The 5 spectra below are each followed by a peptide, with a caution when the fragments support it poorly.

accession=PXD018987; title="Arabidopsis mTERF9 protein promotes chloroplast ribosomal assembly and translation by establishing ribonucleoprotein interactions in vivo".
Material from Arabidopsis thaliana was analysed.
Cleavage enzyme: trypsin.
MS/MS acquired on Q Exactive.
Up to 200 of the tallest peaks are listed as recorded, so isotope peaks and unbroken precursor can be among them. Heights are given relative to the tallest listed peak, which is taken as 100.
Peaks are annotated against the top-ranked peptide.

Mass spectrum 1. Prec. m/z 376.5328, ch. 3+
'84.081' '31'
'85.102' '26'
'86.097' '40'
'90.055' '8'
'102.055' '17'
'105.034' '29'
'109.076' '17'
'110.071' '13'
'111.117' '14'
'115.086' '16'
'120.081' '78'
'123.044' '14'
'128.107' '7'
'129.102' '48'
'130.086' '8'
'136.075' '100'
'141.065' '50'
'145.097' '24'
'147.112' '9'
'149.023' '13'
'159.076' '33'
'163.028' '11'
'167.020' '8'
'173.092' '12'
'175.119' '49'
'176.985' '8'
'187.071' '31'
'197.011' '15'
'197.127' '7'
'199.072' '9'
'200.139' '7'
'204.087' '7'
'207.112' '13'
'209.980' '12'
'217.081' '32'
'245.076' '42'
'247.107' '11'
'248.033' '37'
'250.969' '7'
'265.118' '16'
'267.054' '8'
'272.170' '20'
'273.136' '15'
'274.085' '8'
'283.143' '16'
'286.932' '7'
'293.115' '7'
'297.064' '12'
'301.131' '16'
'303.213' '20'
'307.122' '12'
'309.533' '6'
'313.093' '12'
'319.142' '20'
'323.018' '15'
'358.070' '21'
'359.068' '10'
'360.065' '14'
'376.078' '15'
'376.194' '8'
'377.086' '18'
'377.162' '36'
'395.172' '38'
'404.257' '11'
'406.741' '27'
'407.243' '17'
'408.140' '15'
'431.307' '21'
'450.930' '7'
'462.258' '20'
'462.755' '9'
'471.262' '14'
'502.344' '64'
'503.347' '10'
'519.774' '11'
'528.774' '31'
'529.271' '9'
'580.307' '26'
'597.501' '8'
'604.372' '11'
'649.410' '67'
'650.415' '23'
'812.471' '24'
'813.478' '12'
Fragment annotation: 175.119 is y1 | 303.213 is y2 | 431.307 is y3 | 502.344 is y4 | 649.410 is y5 | 812.471 is y6 | 406.741 is y6^2 | 471.262 is y7^2 | 528.774 is y8^2 | 187.071 is b2 | 462.258 is y7-H2O^2 | 519.774 is y8-H2O^2 | 159.076 is a2 | 408.140 is internal-DEY | 84.081 is K-NH3 immonium | 102.055 is E immonium | 120.081 is F immonium | 136.075 is Y immonium | 407.243 is y6^2 13C | 462.755 is y7-H2O^2 13C | 503.347 is y4 13C | 529.271 is y8^2 13C | 650.415 is y5 13C | 813.478 is y6 13C
Interpretation: ADEYFAKKR
Certainty: firm, 99%
Formula: C51H78N14O15 | Matched intensity: 43% | Cleavages seen: 8 of 8 | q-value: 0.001

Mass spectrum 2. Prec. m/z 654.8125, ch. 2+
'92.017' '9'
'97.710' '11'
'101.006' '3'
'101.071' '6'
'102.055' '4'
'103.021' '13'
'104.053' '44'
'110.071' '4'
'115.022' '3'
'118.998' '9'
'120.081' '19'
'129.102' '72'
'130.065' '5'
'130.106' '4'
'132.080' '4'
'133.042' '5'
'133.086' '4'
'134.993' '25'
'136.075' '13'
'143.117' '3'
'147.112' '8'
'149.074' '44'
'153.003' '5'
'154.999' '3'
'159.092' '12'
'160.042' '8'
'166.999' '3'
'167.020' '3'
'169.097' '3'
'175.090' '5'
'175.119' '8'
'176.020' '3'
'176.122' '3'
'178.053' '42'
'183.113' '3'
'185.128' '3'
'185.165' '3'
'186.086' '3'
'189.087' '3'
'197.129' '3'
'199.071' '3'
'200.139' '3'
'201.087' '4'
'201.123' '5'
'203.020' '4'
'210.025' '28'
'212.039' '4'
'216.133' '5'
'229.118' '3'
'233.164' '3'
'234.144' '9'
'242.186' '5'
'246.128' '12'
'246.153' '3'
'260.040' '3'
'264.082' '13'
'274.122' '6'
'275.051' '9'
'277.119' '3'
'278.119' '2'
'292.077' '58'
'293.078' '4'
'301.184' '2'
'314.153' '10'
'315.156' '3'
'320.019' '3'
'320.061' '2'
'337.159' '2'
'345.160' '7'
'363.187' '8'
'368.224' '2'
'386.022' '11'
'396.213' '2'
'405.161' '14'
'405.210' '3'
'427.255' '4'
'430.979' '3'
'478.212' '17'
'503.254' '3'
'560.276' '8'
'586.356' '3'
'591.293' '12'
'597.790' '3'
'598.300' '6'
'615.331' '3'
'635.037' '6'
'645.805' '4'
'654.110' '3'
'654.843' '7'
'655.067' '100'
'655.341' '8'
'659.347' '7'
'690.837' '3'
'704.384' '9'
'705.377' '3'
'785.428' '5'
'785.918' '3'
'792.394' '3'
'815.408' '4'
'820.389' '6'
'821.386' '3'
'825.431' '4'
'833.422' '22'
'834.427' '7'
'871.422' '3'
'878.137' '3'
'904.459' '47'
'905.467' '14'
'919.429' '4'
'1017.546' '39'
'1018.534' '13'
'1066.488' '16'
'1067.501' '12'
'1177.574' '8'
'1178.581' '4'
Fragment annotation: 147.112 is y1 | 234.144 is y2 | 363.187 is y3 | 478.212 is y4 | 591.293 is y5 | 704.384 is y6 | 833.422 is y7 | 904.459 is y8 | 1017.546 is y9 | 1177.574 is y10 | 292.077 is b2 | 405.161 is b3 | 129.102 is y1-H2O | 216.133 is y2-H2O | 815.408 is y7-H2O | 264.082 is a2 | 645.805 is p-H2O^2 | 345.160 is internal-C[+57.0215]LA | 427.255 is internal-LAEL | 102.055 is E immonium | 104.053 is M immonium | 133.042 is C(cam) immonium | 130.106 is y1-H2O 13C | 293.078 is b2 13C | 834.427 is y7 13C | 905.467 is y8 13C | 1178.581 is y10 13C
Interpretation: MC[+57.0215]LAELLDESK
Certainty: firm, 99%
Formula: C54H93N13O20S2 | Matched intensity: 40% | Cleavages seen: 10 of 10 | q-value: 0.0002

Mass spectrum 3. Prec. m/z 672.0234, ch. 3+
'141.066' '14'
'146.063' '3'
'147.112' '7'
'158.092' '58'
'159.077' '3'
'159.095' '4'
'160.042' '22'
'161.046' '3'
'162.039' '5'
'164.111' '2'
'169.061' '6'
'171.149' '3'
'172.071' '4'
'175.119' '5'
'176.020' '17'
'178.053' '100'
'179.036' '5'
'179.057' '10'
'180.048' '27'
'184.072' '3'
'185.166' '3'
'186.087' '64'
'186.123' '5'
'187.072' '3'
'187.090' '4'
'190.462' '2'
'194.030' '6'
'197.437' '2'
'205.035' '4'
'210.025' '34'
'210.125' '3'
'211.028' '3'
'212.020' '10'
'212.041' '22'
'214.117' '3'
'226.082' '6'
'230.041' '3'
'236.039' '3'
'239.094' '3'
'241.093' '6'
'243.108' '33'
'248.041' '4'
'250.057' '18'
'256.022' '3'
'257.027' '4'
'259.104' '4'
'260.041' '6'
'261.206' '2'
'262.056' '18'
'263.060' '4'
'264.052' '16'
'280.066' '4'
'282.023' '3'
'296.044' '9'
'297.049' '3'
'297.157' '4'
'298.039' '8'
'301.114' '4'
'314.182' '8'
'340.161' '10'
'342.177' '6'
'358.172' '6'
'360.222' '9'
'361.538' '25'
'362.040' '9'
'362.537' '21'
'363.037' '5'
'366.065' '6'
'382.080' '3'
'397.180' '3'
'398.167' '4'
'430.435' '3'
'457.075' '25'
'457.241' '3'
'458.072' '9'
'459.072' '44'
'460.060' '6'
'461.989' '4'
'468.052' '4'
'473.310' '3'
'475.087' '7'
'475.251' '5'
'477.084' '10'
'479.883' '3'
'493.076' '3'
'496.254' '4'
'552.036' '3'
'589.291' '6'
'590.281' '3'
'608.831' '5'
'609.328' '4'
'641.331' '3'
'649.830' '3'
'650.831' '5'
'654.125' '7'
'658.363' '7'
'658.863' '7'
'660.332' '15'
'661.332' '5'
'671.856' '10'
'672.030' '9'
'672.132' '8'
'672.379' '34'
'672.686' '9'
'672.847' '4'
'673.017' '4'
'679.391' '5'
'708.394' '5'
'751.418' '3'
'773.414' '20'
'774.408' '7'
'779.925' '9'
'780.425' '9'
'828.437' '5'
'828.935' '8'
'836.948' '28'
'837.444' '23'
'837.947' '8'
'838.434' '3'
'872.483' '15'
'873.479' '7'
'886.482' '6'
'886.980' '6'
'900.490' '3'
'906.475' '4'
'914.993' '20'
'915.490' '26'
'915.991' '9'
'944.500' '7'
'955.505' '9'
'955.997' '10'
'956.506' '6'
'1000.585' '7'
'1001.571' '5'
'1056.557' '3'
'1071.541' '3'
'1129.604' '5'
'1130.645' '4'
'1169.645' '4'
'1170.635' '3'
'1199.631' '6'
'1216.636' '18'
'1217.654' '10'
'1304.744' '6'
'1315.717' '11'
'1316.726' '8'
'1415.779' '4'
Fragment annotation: 147.112 is y1 | 360.222 is y3 | 475.251 is y4 | 589.291 is y5 | 660.332 is y6 | 773.414 is y7 | 872.483 is y8 | 1000.585 is y9 | 608.831 is y11^2 | 1315.717 is y12 | 658.363 is y12^2 | 751.418 is y14^2 | 779.925 is y15^2 | 836.948 is y16^2 | 886.482 is y17^2 | 914.993 is y18^2 | 186.087 is b2 | 243.108 is b3 | 342.177 is b4 | 457.241 is y4-H2O | 1199.631 is y11-NH3 | 828.437 is y16-NH3^2 | 906.475 is y18-NH3^2 | 169.061 is b2-NH3 | 226.082 is b3-NH3 | 158.092 is a2 | 314.182 is a4 | 241.093 is internal-NGS-H2O | 259.104 is internal-NGS | 301.114 is internal-AND | 358.172 is internal-VNGS | 159.095 is a2 13C | 187.090 is b2 13C | 609.328 is y11^2 13C | 658.863 is y12^2 13C | 661.332 is y6 13C | 780.425 is y15^2 13C | 828.935 is y16-NH3^2 13C | 837.444 is y16^2 13C | 837.947 is y16^2 13C2 | 873.479 is y8 13C | 886.980 is y17^2 13C | 915.490 is y18^2 13C | 915.991 is y18^2 13C2 | 1316.726 is y12 13C
Interpretation: NAGVNGSVVSEKVLANDNVK
Certainty: firm, 99%
Formula: C84H144N26O31 | Matched intensity: 37% | Cleavages seen: 15 of 19 | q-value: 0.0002

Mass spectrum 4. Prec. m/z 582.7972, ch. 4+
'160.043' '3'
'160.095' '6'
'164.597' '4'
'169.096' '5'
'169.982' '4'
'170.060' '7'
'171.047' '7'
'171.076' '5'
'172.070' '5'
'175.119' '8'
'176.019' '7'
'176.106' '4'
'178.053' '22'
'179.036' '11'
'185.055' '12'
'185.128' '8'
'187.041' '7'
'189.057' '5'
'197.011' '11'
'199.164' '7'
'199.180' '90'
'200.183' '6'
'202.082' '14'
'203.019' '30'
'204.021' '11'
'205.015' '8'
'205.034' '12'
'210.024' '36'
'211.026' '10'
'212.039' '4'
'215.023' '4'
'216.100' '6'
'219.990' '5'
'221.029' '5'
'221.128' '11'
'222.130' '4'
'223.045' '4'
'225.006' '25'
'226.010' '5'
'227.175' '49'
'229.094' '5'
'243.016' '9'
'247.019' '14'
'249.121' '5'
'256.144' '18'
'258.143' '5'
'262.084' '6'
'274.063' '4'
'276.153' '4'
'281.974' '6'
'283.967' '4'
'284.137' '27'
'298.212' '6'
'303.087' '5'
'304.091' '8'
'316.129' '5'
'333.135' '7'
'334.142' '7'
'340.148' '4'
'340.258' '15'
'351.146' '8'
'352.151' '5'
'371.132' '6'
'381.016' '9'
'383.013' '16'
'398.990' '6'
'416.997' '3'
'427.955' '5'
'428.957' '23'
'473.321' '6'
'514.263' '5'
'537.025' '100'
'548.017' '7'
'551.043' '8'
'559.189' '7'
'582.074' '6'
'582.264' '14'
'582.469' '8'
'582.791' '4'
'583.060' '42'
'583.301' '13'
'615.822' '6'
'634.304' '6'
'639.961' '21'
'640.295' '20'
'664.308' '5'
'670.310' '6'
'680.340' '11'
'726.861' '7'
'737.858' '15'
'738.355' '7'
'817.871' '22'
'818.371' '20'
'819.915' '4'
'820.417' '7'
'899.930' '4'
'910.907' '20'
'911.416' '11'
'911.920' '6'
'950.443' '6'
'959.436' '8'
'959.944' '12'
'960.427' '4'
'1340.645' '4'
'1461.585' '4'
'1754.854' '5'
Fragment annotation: 175.119 is y1 | 473.321 is y4 | 615.822 is y10^2 | 680.340 is y11^2 | 737.858 is y12^2 | 817.871 is y13^2 | 910.907 is y14^2 | 959.436 is y15^2 | 639.961 is y15^3 | 227.175 is b2 | 340.258 is b3 | 199.180 is a2 | 582.791 is p^4 | 298.212 is internal-ILA | 514.263 is internal-EVER | 200.183 is a2 13C | 640.295 is y15^3 13C | 738.355 is y12^2 13C | 818.371 is y13^2 13C | 911.416 is y14^2 13C | 911.920 is y14^2 13C2 | 959.944 is y15^2 13C
Interpretation: LILAPWC[+57.0215]DEEEVERDVKAR
Certainty: firm, 99%
Formula: C101H162N28O33S | Matched intensity: 31% | Cleavages seen: 10 of 18 | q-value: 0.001

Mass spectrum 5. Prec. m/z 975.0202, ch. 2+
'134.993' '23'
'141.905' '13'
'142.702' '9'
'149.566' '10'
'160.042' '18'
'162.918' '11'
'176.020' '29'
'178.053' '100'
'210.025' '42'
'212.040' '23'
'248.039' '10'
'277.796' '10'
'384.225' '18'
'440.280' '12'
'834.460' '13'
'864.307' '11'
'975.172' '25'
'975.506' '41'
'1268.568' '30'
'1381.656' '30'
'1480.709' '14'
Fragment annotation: 1268.568 is y10 | 1381.656 is y11 | 1480.709 is y12
Interpretation: IKNIVISFEEQKEESR
Certainty: tentative, 60%
Not ruled out: none of these [tentative, 40%]